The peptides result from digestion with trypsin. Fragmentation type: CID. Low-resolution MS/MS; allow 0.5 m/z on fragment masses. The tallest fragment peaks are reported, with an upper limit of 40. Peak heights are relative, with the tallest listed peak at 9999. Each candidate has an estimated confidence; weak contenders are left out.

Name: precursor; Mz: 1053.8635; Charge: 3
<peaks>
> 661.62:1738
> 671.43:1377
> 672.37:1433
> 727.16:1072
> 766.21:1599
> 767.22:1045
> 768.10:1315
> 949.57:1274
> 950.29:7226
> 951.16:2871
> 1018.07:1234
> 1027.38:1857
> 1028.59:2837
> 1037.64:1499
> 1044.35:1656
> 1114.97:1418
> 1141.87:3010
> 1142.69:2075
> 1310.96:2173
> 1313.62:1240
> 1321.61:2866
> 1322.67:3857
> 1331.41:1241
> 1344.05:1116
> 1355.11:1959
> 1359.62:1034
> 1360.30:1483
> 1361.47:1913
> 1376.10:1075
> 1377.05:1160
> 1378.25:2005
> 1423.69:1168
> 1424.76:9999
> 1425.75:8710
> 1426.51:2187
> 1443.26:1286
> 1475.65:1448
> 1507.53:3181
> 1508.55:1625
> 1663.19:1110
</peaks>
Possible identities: unassigned
Precursor neutral mass: 3158.569 Da